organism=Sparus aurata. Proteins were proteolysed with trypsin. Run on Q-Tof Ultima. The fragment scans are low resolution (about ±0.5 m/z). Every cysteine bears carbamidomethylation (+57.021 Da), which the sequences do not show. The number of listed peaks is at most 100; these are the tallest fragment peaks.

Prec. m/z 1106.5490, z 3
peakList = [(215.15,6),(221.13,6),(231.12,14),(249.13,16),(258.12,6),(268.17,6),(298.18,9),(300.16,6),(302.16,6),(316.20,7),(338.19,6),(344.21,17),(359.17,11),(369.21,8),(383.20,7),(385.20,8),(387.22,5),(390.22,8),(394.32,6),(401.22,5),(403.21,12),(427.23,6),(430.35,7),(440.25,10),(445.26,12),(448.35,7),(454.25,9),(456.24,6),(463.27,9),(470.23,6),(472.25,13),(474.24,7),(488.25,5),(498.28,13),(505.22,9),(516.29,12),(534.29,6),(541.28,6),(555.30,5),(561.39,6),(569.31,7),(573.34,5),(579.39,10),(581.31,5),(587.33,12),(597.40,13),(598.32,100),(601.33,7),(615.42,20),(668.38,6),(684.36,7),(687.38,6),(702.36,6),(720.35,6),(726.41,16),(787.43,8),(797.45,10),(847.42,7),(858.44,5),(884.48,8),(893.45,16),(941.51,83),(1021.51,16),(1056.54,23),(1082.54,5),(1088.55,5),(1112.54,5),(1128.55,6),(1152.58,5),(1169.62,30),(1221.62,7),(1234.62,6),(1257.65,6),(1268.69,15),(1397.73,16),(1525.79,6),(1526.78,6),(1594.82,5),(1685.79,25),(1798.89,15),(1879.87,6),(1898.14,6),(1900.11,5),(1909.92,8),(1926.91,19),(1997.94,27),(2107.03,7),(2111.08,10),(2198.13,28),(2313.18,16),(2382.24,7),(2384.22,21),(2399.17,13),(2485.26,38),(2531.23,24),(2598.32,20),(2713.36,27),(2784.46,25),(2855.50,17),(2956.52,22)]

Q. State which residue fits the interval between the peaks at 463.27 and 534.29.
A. Gap 71.02: alanine (A), residue mass 71.04.

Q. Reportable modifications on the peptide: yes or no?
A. Modifications to report: none.

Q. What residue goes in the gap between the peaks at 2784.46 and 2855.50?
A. The step is 71.04; alanine (A) has residue mass 71.04 and matches it.

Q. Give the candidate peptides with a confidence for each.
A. {"FTITAADLTADSLAQLCQEVLDGSAKPYYR": "secure"}

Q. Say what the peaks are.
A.
ion	m/z
y_2+	338.19
y_4+	598.32
y_5+	726.41
y_6+	797.45
y_7+	884.48
y_8+	941.51
y_9+	1056.54
y_10+	1169.62
y_11+	1268.69
y_12+	1397.73
y_13+	1525.79
y_14+	1685.79
y_15+	1798.89
y_16+	1926.91
y_17+	1997.94
y_18+	2111.08
y_19+	2198.13
y_20+	2313.18
y_21+	2384.22
y_22+	2485.26
y_23+	2598.32
y_24+	2713.36
y_25+	2784.46
y_26+	2855.50
y_27+	2956.52
b_2+	249.13
b_4+	463.27
b_5+	534.29
b_7+	720.35
y_4-NH3+	581.31
y_10-NH3+	1152.58
y_16-NH3+	1909.92
b_2-H2O+	231.12
b_3-H2O+	344.21
b_4-H2O+	445.26
b_5-H2O+	516.29
b_6-H2O+	587.33
b_7-H2O+	702.36
a_2+	221.13
y_13+ isotope	1526.78

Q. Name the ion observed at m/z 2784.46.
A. Ion y_25+ is the peak at m/z 2784.46: the last 25 residues (ADLTADSLAQLCQEVLDGSAKPYYR), charge 1+.

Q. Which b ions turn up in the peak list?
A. b2, b4, b5 and b7.

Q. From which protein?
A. Protein disulfide-isomerase (LOC115582785, A0A671XCS0), residues 364 to 393.

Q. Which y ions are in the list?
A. y2, y4, y5, y6, y7, y8, y9, y10, y11, y12, y13, y14, y15, y16, y17, y18, y19, y20, y21, y22, y23, y24, y25, y26 and y27.